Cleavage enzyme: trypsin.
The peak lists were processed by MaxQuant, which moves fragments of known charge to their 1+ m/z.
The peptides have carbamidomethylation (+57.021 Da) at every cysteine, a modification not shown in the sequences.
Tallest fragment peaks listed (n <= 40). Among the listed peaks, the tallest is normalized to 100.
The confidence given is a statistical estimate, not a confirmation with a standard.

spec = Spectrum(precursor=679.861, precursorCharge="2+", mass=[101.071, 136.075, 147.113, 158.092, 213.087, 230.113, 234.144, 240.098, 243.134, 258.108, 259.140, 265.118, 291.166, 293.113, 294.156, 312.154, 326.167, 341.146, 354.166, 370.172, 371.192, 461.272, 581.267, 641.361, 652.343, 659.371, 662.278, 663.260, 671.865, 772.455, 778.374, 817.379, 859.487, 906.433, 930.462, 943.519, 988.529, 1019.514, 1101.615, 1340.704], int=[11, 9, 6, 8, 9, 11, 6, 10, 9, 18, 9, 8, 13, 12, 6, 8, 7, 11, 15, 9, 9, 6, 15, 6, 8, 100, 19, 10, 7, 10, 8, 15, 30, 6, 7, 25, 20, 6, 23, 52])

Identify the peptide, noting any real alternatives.
QELESIPTGIGSK
How sure: 99%
Alternatives: none

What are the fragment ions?
659.371 y7
859.487 y9
1101.615 y11
988.529 y10
258.108 b2
354.166 b3-17
291.166 y3
230.113 a2
101.071 a1
772.455 y8
240.098 b2-18
243.134 internal-EL
371.192 b3
234.144 y2
147.113 y1
461.272 y5
641.361 y7-18